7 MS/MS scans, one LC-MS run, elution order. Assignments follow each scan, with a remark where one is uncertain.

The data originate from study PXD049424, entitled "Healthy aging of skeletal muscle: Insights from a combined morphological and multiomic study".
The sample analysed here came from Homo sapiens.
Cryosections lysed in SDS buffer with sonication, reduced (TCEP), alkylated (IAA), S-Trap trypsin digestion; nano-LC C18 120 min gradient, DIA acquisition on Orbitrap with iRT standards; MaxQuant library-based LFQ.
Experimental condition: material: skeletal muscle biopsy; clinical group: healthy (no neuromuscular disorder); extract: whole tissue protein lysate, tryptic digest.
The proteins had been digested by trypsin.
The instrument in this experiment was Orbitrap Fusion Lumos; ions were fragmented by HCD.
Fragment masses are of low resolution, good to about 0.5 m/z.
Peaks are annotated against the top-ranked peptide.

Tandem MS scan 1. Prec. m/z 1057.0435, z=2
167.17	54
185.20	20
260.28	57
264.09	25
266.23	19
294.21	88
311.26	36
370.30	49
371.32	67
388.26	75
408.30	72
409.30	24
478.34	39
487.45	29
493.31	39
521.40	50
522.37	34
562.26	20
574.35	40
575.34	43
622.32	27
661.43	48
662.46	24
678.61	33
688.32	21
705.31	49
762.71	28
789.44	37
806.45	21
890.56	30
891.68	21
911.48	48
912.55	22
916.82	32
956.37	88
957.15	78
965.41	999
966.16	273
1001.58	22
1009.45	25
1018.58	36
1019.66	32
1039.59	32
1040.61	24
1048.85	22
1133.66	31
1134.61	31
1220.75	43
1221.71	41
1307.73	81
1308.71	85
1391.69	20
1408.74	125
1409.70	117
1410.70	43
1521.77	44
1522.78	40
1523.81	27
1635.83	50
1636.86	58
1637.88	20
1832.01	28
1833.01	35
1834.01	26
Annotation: 167.17 is b2-H2O; 185.20 is b2; 260.28 is y2; 264.09 is b3-H2O; 370.30 is y3-H2O; 371.32 is y3-NH3; 388.26 is y3; 478.34 is b5; 487.45 is y4; 575.34 is b6-NH3; 661.43 is y6; 662.46 is y6 isotope; 688.32 is b7-NH3; 806.45 is b8; 890.56 is y8; 891.68 is y8 isotope; 956.37 is y18-H2O++; 965.41 is y18++; 1001.58 is y9-NH3; 1018.58 is y9; 1133.66 is y10; 1220.75 is y11; 1221.71 is y11 isotope; 1307.73 is y12; 1391.69 is y13-NH3; 1408.74 is y13; 1409.70 is y13 isotope; 1635.83 is y15; 1636.86 is y15 isotope; 1832.01 is y17; 1833.01 is y17 isotope
Candidates:
#1 PSPPVNLTSSDQTQSSVQLK - 99%
From protein: Titin (TTN, Q8WZ42)

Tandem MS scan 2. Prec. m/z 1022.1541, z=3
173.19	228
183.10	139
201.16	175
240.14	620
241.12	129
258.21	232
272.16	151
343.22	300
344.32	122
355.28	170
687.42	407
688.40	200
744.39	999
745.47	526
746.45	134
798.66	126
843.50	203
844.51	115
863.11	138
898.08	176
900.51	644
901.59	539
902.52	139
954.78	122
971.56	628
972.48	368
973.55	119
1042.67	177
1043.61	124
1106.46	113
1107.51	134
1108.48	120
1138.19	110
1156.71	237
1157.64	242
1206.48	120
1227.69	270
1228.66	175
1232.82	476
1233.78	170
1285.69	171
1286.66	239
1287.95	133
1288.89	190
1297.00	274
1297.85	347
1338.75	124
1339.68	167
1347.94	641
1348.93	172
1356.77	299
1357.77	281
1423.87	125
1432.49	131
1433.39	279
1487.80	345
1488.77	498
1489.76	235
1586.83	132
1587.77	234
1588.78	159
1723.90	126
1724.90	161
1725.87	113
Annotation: 173.19 is a2; 183.10 is b2-H2O; 201.16 is b2; 240.14 is b3-H2O; 258.21 is b3; 687.42 is y7; 688.40 is y7 isotope; 744.39 is y8; 745.47 is y8 isotope; 843.50 is y9; 844.51 is y9 isotope; 863.11 is y18++; 900.51 is y10; 954.78 is b17++; 971.56 is y11; 972.48 is y11 isotope; 1042.67 is y12; 1043.61 is y12 isotope; 1138.19 is y22-H2O++; 1157.64 is y13; 1232.82 is y24++; 1286.66 is y14; 1297.00 is y25++; 1338.75 is y26-H2O++; 1347.94 is y26++; 1423.87 is y28-H2O++; 1488.77 is y16; 1489.76 is y16 isotope; 1587.77 is y17; 1588.78 is y17 isotope; 1724.90 is y18; 1725.87 is y18 isotope
Candidates:
#1 VTGLTEGNEYEFHVMAEN[Deamidated]AAGVGPASGISR - 55%
#2 VTGLTEGN[Deamidated]EYEFHVMAENAAGVGPASGISR - 25%

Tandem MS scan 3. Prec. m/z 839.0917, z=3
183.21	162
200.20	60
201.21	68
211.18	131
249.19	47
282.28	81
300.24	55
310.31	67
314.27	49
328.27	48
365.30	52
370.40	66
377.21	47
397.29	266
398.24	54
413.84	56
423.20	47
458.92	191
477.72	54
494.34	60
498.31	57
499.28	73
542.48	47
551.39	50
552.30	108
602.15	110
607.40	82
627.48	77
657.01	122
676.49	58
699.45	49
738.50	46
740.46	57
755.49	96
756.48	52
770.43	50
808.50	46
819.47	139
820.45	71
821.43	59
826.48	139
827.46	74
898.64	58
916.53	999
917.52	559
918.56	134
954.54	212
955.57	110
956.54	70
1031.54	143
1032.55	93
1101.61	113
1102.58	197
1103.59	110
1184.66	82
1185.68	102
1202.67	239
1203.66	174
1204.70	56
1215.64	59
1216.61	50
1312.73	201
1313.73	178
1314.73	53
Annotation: 183.21 is y3++; 200.20 is y2-H2O; 201.21 is y2-NH3; 282.28 is b3-NH3; 314.27 is b6++; 365.30 is y3; 370.40 is b4; 413.84 is b8++; 458.92 is y8++; 477.72 is b9++; 494.34 is y4; 499.28 is b5; 551.39 is b10++; 602.15 is b11++; 607.40 is y5; 627.48 is b6; 657.01 is y12++; 738.50 is b7-NH3; 755.49 is b7; 756.48 is b7 isotope; 808.50 is b8-H2O; 819.47 is y7; 820.45 is y7 isotope; 826.48 is b8; 827.46 is b8 isotope; 916.53 is y8; 917.52 is y8 isotope; 954.54 is b9 or b18++; 1031.54 is y9; 1032.55 is y9 isotope; 1101.61 is b10; 1102.58 is y10; 1103.59 is y10 isotope; 1202.67 is b11; 1203.66 is b11 isotope; 1215.64 is y11; 1216.61 is y11 isotope; 1312.73 is y12; 1313.73 is y12 isotope
Candidates:
#1 KGLAEQQAQFTPLADPPDIEFAK selected as M+1 - 70%

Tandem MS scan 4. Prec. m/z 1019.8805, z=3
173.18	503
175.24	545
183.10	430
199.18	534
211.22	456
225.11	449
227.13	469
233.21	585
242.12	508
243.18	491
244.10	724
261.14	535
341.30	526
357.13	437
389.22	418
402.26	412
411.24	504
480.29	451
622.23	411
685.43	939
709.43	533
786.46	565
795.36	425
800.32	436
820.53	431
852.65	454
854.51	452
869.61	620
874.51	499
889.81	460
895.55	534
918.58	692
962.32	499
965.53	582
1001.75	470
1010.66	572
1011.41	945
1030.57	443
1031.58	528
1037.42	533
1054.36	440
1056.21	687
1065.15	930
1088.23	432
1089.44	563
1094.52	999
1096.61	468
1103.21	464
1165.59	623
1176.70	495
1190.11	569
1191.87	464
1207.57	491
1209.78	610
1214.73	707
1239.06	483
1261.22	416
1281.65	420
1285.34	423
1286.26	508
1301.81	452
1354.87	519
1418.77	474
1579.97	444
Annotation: 225.11 is b2; 244.10 is y2; 795.36 is b7; 820.53 is b16++; 874.51 is y7; 1010.66 is b20++; 1037.42 is y8; 1094.52 is y9; 1103.21 is y20++; 1176.70 is b11; 1207.57 is y10
Candidates:
#1 HSITLGWGKPVYDGGAPIIGYVVEM[Oxidation]RPK selected as M+1 - 65%

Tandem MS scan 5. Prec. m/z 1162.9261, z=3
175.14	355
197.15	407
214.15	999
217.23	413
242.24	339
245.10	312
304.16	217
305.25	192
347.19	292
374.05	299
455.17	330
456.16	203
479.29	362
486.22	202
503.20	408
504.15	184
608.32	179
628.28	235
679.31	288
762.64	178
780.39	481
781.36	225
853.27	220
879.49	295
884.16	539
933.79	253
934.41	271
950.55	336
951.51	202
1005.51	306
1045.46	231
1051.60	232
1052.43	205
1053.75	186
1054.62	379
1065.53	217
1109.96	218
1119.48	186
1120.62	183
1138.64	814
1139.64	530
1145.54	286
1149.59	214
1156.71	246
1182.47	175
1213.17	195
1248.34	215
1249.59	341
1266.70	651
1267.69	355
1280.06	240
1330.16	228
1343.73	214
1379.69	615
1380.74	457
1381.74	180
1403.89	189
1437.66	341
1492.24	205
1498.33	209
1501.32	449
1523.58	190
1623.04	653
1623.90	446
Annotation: 214.15 is a2; 242.24 is b2; 305.25 is y3; 479.29 is y5; 486.22 is b4; 679.31 is y7; 780.39 is y8; 781.36 is y8 isotope; 879.49 is y9; 950.55 is y10; 951.51 is y10 isotope; 1045.46 is b20-H2O++; 1051.60 is y11; 1054.62 is b20++; 1138.64 is y12; 1139.64 is y12 isotope; 1156.71 is y23++; 1266.70 is y13; 1267.69 is y13 isotope; 1330.16 is y26++; 1343.73 is b13-H2O; 1379.69 is y14; 1492.24 is y30-H2O++; 1501.32 is y30++
Candidates:
#1 QIPFPSGTPLHAN[Deamidated]SMVSENVIQSTAVTTVSSGTK - 35%
#2 QIPFPSGTPLHANSMVSEN[Deamidated]VIQSTAVTTVSSGTK - 25%
#3 QIPFPSGTPLHANSMVSENVIQSTAVTTVSSGTK selected as M+1 - 15%

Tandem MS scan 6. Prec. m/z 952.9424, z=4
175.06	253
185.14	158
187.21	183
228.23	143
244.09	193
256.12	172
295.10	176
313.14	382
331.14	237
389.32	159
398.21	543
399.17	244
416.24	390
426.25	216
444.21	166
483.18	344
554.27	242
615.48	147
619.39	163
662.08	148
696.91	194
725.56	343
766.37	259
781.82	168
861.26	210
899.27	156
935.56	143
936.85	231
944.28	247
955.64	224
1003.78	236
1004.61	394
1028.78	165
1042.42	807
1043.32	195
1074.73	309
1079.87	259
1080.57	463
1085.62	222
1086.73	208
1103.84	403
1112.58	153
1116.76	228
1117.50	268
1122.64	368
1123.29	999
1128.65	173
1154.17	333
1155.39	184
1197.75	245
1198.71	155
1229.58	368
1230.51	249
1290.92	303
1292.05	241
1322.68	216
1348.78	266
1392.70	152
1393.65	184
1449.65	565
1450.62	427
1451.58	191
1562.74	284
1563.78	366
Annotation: 175.06 is y1; 256.12 is b3-H2O; 313.14 is b4-H2O; 331.14 is b4; 389.32 is y3; 416.24 is a5; 426.25 is b5-H2O; 444.21 is b5; 483.18 is b6-H2O; 554.27 is b7-H2O; 615.48 is y10++ or b13++; 619.39 is y5; 696.91 is y11++; 725.56 is y12++; 766.37 is y6; 781.82 is y13++; 899.27 is y22+++; 936.85 is y23+++; 1003.78 is y25+++; 1028.78 is y17++; 1042.42 is y26+++; 1079.87 is y27+++; 1085.62 is y18++; 1103.84 is y28+++; 1122.64 is y29+++; 1128.65 is y9; 1154.17 is y19++; 1197.75 is y20++; 1229.58 is y10 or b13; 1290.92 is y21++ or b24++; 1392.70 is y11; 1449.65 is y12; 1450.62 is y12 isotope; 1562.74 is y13
Candidates:
#1 EGSGIGAIDSNLDWSHNFTNMLGYTD[Dehydrated]HQFTELTR - 80%
#2 EGSGIGAIDSNLDWSHNFTNMLGYT[Dehydrated]DHQFTELTR - 5%
From protein: Citrate synthase, mitochondrial (CS, O75390)

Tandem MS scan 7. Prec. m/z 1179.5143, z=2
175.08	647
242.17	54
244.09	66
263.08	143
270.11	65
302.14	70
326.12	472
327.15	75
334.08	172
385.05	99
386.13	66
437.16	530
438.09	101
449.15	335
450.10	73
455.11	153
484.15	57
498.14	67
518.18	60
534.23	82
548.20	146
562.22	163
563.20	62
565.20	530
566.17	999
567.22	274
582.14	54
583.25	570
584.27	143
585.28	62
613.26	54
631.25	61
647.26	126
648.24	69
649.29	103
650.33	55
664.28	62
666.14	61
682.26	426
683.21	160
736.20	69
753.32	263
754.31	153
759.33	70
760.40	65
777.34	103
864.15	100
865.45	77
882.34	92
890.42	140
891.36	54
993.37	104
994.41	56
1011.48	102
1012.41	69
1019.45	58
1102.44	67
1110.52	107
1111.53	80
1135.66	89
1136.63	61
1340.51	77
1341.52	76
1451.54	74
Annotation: 175.08 is y1; 263.08 is b2; 326.12 is y2; 334.08 is b3; 437.16 is y3-H2O; 449.15 is b4; 450.10 is b4 isotope; 455.11 is y3; 534.23 is a5; 562.22 is b5; 563.20 is b5 isotope; 565.20 is y4-H2O; 566.17 is y4-NH3; 567.22 is y4-NH3 isotope; 583.25 is y4; 584.27 is y4 isotope; 631.25 is b6-H2O; 649.29 is b6; 650.33 is b6 isotope; 664.28 is y5-H2O; 682.26 is y5; 683.21 is y5 isotope; 736.20 is y6-NH3; 753.32 is y6; 754.31 is y6 isotope; 759.33 is b7-H2O; 777.34 is b7; 865.45 is y7-NH3; 882.34 is y7; 890.42 is b8; 891.36 is b8 isotope; 993.37 is y8-H2O; 1011.48 is y8; 1012.41 is y8 isotope; 1102.44 is b10-NH3; 1110.52 is y9; 1111.53 is y9 isotope; 1340.51 is y11; 1341.52 is y11 isotope; 1451.54 is y12-NH3
Candidates:
#1 M[Oxidation]DADLSQLQTEVEEAVQEC[Trioxidation]R - 90%
From protein: Myosin-7 (MYH7, P12883)